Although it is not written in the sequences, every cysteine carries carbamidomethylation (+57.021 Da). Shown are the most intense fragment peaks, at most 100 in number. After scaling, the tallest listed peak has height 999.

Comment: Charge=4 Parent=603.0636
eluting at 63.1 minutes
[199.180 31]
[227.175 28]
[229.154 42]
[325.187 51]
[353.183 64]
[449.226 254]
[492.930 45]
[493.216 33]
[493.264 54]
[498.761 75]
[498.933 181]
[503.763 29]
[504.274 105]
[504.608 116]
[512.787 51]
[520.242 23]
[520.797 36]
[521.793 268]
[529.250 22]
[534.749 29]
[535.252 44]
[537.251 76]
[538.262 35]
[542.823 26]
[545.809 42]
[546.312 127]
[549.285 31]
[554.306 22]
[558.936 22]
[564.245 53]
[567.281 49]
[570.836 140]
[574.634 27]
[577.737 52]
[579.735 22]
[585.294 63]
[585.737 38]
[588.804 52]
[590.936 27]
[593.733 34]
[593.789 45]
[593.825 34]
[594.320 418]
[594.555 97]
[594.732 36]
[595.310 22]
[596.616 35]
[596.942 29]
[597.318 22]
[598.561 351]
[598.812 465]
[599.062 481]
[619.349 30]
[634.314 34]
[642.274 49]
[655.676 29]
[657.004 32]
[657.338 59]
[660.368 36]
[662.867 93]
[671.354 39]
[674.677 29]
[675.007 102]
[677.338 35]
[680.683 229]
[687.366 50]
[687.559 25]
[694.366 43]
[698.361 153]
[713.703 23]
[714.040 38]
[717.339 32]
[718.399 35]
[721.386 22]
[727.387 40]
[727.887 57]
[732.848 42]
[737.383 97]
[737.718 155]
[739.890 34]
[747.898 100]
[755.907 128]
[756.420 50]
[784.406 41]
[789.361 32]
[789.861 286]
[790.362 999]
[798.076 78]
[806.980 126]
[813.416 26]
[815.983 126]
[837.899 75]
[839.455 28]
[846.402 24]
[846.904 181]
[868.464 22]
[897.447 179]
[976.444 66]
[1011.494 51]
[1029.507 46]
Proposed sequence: QAAVARNMNESLKVPEFRVSY
Probability: 0.99
Could also be: nothing close
Modifications: none
Elemental formula: C105H169N31O32S
Error: -0.7 ppm
Bond coverage: 11 of 20
Protein: Dihydrolipoamide acetyltransferase component of pyruvate dehydrogenase complex (CHLRE_03g158900v5, A0A2K3DW88)
Position in protein: 280-300
Precursor neutral mass: 2408.225 Da
What each peak is: 671.354 y5+ | 897.447 y7+ | 449.226 y7++ | 498.761 y8++ | 619.349 y10++ | 662.867 y11++ | 727.387 y12++ | 784.406 y13++ | 657.004 y16+++ | 680.683 y17+++ | 713.703 y18+++ | 737.383 y19+++ | 353.183 b4-NH3+ | 694.366 b7-NH3+ | 534.749 b10-NH3++ | 634.314 b12-H2O++ | 698.361 b13-H2O++ | 747.898 b14-H2O++ | 598.561 p-H2O++++ | 598.812 p-NH3++++ | 599.062 p-NH3++++ isotope | 657.338 y16+++ isotope | 714.040 y18+++ isotope | 727.887 y12++ isotope | 737.718 y19+++ isotope

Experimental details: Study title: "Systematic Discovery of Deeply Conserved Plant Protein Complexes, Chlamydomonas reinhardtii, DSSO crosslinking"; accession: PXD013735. This one is from Chlamydomonas reinhardtii. Sample conditions: run type: fraction series; strain: UTEX 90; material: whole-cell native extract; treatment: DSSO crosslinking (0.5 mM, 1 hour); extract: size exclusion chromatography fraction of native extract; fraction: SEC fraction 15. Proteins were digested with chymotrypsin. Note that the data were acquired on Orbitrap Fusion Lumos with CID fragmentation.